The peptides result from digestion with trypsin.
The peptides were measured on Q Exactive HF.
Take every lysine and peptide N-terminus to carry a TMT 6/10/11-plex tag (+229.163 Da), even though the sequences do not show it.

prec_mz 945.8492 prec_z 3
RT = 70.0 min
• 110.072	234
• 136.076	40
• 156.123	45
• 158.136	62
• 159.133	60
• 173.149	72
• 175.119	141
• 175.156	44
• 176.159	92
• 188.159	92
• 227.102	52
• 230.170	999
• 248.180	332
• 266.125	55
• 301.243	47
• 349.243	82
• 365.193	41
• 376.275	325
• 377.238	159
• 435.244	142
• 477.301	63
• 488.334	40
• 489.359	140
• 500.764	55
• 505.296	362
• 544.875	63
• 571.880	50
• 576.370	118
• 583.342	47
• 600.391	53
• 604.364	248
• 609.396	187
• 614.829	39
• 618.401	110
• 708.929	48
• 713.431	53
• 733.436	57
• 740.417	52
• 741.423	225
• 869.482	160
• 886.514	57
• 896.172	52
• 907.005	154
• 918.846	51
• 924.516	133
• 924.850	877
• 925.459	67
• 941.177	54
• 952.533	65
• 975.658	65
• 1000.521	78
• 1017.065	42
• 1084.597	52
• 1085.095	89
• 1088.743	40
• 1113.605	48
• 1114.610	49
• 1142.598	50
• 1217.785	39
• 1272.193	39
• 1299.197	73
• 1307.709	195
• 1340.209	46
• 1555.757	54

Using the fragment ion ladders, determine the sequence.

Charge 3+ and m/z 945.8492 put the neutral mass of the precursor at 2834.526 Da.

y series (read from the C-terminus; start 19.018, water plus a proton):
y1 376.275: +357.257 = K(+229.16)
y2 489.359: +113.084 = L/I
y3 618.401: +129.042 = E
y4 975.658: +357.257 = K(+229.16)
y5 1088.743: +113.085 = L/I
y6 1217.785: +129.042 = E
The gap from the last y ion to the whole peptide (MH+) is 1617.75, which corresponds to a gap of unknown composition

Series: b; read from: N-terminus; start: a proton (1.007):
b1 377.238: +376.231 = F with the terminal +229.16
b2 505.296: +128.058 = Q
b3 604.364: +99.068 = V
b4 741.423: +137.059 = H
b5 869.482: +128.059 = Q
b6 1000.521: +131.039 = M
b7 1113.605: +113.084 = L/I

Given the precursor mass, the b ion at 1113.605 and the y ion at 1217.785 break bonds that are 505.15 apart: a gap of unknown composition

Reading, N- to C-terminus: FQVHQML[505.15 Da]ELKELK (unresolved stretches are given as masses). I and L are not distinguished.

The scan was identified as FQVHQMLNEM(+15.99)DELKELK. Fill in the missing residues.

505.15: NEM(+15.99)D, 505.148 by calculation
Peptide mass: 2834.528 Da (calculated).

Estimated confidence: 0.99
Peak labels: immonium H at 110.072; intact tag at 230.170; a1 at 349.243; int QVH at 365.193; y1 at 376.275; b1 at 377.238; b5^2+ at 435.244; a2 at 477.301; y4^2+ at 488.334; y2 at 489.359; b6^2+ at 500.764; b2 at 505.296; y5^2+ at 544.875; a3 at 576.370; y3-H2O at 600.391; b3 at 604.364; y6^2+ at 609.396; y3 at 618.401; a4 at 713.431; b4 at 741.423; b5 at 869.482; p-CH4SO^3+ at 924.516; y4 at 975.658; b6 at 1000.521; y5 at 1088.743; b7 at 1113.605; b7 isotope at 1114.610; y6 at 1217.785